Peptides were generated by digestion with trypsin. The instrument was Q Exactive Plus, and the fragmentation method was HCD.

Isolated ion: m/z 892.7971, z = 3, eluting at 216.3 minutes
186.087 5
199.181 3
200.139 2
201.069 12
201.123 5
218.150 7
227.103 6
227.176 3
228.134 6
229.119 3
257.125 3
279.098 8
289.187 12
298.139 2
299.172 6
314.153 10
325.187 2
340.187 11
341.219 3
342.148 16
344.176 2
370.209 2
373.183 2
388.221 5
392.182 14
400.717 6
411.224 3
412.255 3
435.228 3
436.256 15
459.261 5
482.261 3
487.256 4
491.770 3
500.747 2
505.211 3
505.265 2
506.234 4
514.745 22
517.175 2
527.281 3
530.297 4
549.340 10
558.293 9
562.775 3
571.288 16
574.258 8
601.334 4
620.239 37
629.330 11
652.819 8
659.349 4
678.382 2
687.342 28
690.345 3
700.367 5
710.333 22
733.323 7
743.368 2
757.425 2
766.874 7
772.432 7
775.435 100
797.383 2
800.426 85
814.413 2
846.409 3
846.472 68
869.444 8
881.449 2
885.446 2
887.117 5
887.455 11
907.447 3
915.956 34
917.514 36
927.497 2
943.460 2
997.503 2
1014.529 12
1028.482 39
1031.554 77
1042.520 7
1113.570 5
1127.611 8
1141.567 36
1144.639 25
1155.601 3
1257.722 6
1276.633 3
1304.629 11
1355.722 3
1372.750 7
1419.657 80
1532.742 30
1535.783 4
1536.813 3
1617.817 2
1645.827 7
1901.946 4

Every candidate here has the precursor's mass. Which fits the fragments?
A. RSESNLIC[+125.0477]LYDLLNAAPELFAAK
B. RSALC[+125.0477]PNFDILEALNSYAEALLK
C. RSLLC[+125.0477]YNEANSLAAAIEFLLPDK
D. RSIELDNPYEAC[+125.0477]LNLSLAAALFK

A

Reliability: 0.99
Explained peaks:
y2: 218.150
y3: 289.187
y4: 436.256
y5: 549.340
y6: 678.382
y7: 775.435
y7 2+: 388.221
y8: 846.472
y9: 917.514
y9 2+: 459.261
y10: 1031.554
y11: 1144.639
y12: 1257.722
y13: 1372.750
b3: 373.183
b5: 574.258
b6: 687.342
b6 2+: 344.176
b7: 800.426
b7 2+: 400.717
b8: 1028.482
b8 2+: 514.745
b9: 1141.567
b9 2+: 571.288
b10: 1304.629
b10 2+: 652.819
b11: 1419.657
b11 2+: 710.333
b12: 1532.742
b12 2+: 766.874
b13: 1645.827
b15 2+: 915.956
b16: 1901.946
y2-H2O: 200.139
y2-NH3: 201.123
y7-H2O: 757.425
y10-NH3: 1014.529
y11-NH3: 1127.611
y13-NH3: 1355.722
b8-NH3 2+: 506.234
b9-NH3 2+: 562.775
b13-H2O 2+: 814.413
b15-NH3 2+: 907.447
a6: 659.349
a7: 772.432
a9: 1113.570
a10: 1276.633
precursor-NH3 3+: 887.117
internal NA: 186.087
internal LI-CO: 199.181
internal PE: 227.103
internal LI: 227.176
internal NL: 228.134
internal DL: 229.119
internal NAA: 257.125
internal YD: 279.098
internal APE: 298.139
internal LNA: 299.172
internal IC[+125.0477]-CO: 314.153
internal PEL: 340.187
internal NLI: 341.219
internal IC[+125.0477]: 342.148
internal LNAA: 370.209
internal LYD: 392.182
internal APEL: 411.224
internal LLNA: 412.255
internal PELF: 487.256
internal C[+125.0477]LY: 505.211
internal LYDL: 505.265
internal PELFA: 558.293
internal C[+125.0477]LYD: 620.239
internal PELFAA: 629.330
precursor-NH3 3+ M+1: 887.455